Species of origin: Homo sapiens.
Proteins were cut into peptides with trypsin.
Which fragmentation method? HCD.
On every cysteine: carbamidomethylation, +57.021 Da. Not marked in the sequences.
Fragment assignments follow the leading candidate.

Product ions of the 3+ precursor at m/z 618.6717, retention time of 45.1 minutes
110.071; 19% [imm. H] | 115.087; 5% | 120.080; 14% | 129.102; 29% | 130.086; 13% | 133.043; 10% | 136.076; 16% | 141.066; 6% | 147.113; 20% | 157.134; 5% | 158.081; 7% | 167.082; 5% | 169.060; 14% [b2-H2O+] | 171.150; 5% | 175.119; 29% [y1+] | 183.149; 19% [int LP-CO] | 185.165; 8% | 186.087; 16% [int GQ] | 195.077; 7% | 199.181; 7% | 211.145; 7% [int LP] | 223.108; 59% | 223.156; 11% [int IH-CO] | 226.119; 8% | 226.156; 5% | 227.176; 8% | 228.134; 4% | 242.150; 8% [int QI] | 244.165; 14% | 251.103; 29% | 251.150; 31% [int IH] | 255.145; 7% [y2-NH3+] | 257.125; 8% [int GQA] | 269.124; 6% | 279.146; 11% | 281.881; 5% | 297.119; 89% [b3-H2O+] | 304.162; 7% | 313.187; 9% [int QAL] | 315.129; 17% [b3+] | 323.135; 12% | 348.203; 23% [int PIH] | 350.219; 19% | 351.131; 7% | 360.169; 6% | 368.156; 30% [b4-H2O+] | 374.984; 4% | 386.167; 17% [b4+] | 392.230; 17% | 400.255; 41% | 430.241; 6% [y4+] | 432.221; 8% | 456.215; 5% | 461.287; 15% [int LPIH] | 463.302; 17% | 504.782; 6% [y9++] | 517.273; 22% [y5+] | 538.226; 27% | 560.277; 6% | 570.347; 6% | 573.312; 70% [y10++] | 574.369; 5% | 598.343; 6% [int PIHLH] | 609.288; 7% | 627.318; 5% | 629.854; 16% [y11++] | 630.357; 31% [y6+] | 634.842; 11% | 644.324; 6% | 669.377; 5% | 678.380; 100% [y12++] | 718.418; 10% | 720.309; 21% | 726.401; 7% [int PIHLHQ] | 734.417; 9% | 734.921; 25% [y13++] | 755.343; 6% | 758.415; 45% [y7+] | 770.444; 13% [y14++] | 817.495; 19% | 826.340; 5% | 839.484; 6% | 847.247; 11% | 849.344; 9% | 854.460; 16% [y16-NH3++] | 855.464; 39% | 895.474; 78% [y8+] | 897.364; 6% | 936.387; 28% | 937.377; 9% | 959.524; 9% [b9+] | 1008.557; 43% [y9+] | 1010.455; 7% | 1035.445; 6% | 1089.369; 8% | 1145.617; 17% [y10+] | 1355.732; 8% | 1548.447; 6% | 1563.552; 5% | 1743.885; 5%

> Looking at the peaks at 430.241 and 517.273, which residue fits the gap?
The spacing of 87.032 matches serine (S), whose residue mass is 87.032.

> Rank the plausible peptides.
EGQALPIHLHQISASPR
Probability correct: 99%